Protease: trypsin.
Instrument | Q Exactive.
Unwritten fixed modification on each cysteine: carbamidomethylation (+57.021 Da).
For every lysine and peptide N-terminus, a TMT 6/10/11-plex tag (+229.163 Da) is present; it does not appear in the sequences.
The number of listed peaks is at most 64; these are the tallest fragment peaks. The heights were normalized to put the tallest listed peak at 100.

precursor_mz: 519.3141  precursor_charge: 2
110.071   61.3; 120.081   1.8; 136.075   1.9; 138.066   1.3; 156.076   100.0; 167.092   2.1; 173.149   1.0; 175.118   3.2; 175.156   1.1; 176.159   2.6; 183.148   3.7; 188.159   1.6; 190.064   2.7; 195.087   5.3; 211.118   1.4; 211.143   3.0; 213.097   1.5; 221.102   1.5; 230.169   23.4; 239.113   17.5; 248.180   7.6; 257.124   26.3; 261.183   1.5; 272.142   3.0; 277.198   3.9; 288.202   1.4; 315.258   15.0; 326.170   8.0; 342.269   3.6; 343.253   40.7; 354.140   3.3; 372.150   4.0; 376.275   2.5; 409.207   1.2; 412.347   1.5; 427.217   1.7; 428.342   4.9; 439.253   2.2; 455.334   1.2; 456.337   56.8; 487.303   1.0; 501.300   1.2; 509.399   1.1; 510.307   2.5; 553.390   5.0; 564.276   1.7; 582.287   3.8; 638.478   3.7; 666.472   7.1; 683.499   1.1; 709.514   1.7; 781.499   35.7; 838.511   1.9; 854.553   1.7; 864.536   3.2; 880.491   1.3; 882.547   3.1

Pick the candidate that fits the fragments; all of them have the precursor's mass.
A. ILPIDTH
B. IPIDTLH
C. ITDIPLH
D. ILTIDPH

A; ILPIDTH. b and y ions matched in the spectrum: 10 for A, 4 for B, 3 for C and 5 for D.

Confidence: 0.99
Fragment matches: 156.076 = y1+, 257.124 = y2+, 372.150 = y3+, 582.287 = y5+, 343.253 = b1+, 456.337 = b2+, 553.390 = b3+, 666.472 = b4+, 781.499 = b5+, 882.547 = b6+, 138.066 = y1-H2O+, 239.113 = y2-H2O+, 354.140 = y3-H2O+, 564.276 = y5-H2O+, 864.536 = b6-H2O+, 315.258 = a1+, 428.342 = a2+, 638.478 = a4+, 854.553 = a6+, 510.307 = precursor-H2O++, 183.148 = int. LP-CO, 211.143 = int. LP, 326.170 = int. PID, 427.217 = int. PIDT, 439.253 = int. LPID, 110.071 = imm(H), 230.169 = whole tag